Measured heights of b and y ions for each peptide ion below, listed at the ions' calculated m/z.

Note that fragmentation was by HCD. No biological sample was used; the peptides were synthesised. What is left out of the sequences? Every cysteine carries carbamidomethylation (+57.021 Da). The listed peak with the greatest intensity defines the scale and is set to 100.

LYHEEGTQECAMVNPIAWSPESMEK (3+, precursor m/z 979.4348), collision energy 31
147.113 12 y1
414.214 12 b3
479.717 9 b8 2+
494.228 27 y4
543.256 14 b4
544.238 18 b9 2+
624.253 17 b10 2+
637.808 15 y11 2+
659.772 21 b11 2+
672.299 14 b5
720.323 100 y6
729.320 8 b6
807.355 83 y7
830.368 14 b7
845.402 7 y15 2+
958.427 21 b8
993.435 63 y8
1064.472 75 y9
1065.475 36 b18 2+
1087.469 25 b9
1177.556 16 y10
1247.500 8 b10
1274.609 62 y11
1318.537 36 b11
1388.651 27 y12
1449.577 27 b12
1487.720 8 y13
1548.646 8 b13
1662.689 13 b14

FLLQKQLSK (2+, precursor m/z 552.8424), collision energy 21
147.113 13 y1
234.145 21 y2
261.160 62 b2
374.244 20 b3
422.766 100 y7 2+
475.287 10 y4
479.308 13 y8 2+
603.382 33 y5
731.441 49 y6
844.525 66 y7
871.540 30 b7
958.572 9 b8

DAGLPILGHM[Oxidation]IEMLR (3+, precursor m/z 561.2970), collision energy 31
175.119 6 y1
187.071 23 b2
244.093 59 b3
288.203 1 y2
357.177 9 b4
419.243 3 y3
473.236 6 y7 2+
501.747 7 y8 2+
548.286 4 y4
558.289 24 y9 2+
614.831 9 y10 2+
661.370 5 y5
663.357 100 y11 2+
719.899 2 y12 2+
748.410 13 y13 2+
808.406 5 y6
945.464 4 y7
1002.486 12 y8
1115.570 8 y9

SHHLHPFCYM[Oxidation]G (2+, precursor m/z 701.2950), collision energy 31
223.075 38 y2
225.098 100 b2
362.157 44 b3
386.138 26 y3
428.714 13 b7 2+
475.241 48 b4
508.730 49 b8 2+
546.169 16 y4
589.250 2 y9 2+
590.261 24 b9 2+
612.300 86 b5
657.779 2 y10 2+
663.779 13 b10 2+
693.237 4 y5
709.353 3 b6
790.290 53 y6
856.421 16 b7
927.349 9 y7
1016.452 19 b8
1040.433 7 y8
1177.492 23 y9
1179.515 12 b9

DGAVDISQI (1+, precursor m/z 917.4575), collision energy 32
173.056 23 b2
244.093 100 b3
260.160 6 y2
343.161 37 b4
347.193 9 y3
458.188 59 b5
571.272 9 b6
658.304 3 b7

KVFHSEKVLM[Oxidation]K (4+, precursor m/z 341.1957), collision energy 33
147.113 93 y1
212.137 33 y5 3+
228.171 5 b2
256.653 7 b4 2+
294.148 100 y2
317.701 8 y5 2+
364.690 18 b6 2+
378.871 8 y9 3+
407.232 93 y3
425.739 11 y7 2+
494.268 25 y8 2+
506.301 30 y4
512.298 12 b4
567.802 12 y9 2+
634.396 16 y5
728.373 26 b6
763.438 8 y6
850.470 19 y7

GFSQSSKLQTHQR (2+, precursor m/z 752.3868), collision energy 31
175.119 14 y1
205.097 14 b2
303.178 18 y2
440.236 17 y3
541.284 48 y4
650.342 100 y11 2+
669.343 50 y5
782.427 83 y6
910.522 26 y7
997.554 58 y8
1084.586 85 y9

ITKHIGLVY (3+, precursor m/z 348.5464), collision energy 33
182.081 100 y1
215.139 7 b2
325.703 7 b6 2+
382.245 5 b7 2+
480.293 10 b4
593.377 7 b5
650.398 60 b6
763.482 13 b7

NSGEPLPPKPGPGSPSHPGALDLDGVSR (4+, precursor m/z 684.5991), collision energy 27
175.119 1 y1
202.082 20 b2
259.104 7 b3
388.146 24 b4
418.241 4 y4
485.199 1 b5
533.268 1 y5
550.291 15 y11 2+
554.613 1 y17 3+
598.283 2 b6
605.971 3 y19 3+
618.820 1 y12 2+
621.311 1 b20 3+
646.352 3 y6
648.669 1 y20 3+
681.020 2 y21 3+
710.863 1 y14 2+
713.371 100 y22 3+
750.378 1 b16 2+
751.066 3 y23 3+
761.379 2 y7
783.417 69 y24 3+
826.431 2 y25 3+
831.416 2 y17 2+
845.438 14 y26 3+
859.926 1 y18 2+
874.449 2 y27 3+
874.463 2 y8
908.453 13 y19 2+
972.500 1 y20 2+
1002.521 1 y10
1021.027 4 y21 2+
1069.553 8 y22 2+
1099.574 7 y11

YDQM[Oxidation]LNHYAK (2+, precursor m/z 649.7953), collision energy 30
147.113 87 y1
218.150 49 y2
279.098 23 b2
381.213 56 y3
407.156 47 b3
510.750 52 y8 2+
518.272 57 y4
554.192 28 b4
568.264 100 y9 2+
632.315 37 y5
745.399 67 y6
892.435 33 y7
1020.493 32 y8
1081.441 30 b8

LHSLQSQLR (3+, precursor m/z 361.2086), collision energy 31
175.119 68 y1
251.150 100 b2
288.203 53 y2
338.182 57 b3
416.262 20 y3
503.294 76 y4

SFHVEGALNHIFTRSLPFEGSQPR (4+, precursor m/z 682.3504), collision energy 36
175.119 14 y1
272.172 9 y2
372.167 40 b3
459.227 11 y8 2+
485.246 7 b13 3+
544.284 28 y5
591.313 11 y15 3+
673.326 23 y6
728.336 11 b7
761.394 100 y13 2+
817.936 73 y14 2+
820.395 21 y7
841.420 8 b8
886.466 34 y15 2+
917.448 42 y8
943.487 20 y16 2+
1030.532 8 y9
1064.058 14 y19 2+

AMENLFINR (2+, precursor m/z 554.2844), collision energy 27
175.119 7 y1
203.085 44 b2
275.161 1 y4 2+
289.162 25 y2
331.703 2 y5 2+
332.127 10 b3
388.724 1 y6 2+
402.246 42 y3
446.170 7 b4
453.246 3 y7 2+
518.766 7 y8 2+
549.314 100 y4
559.254 12 b5
662.398 27 y5
706.323 2 b6
776.441 56 y6
819.407 1 b7
905.484 81 y7
1036.524 2 y8

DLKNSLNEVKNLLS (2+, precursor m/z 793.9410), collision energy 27
219.134 7 y2
229.118 5 b2
332.218 2 y3
357.213 8 b3
446.261 3 y4
471.256 14 b4
558.288 9 b5
571.314 6 b10 2+
574.356 23 y5
628.336 28 b11 2+
671.372 31 b6
673.424 12 y6
679.886 28 y12 2+
684.878 68 b12 2+
736.428 24 y13 2+
741.420 100 b13 2+
785.415 71 b7
802.467 6 y7
914.458 11 b8
916.510 11 y8
1013.526 26 b9
1029.594 5 y9
1116.626 8 y10
1141.621 11 b10
1230.669 13 y11
1255.664 2 b11
1368.748 2 b12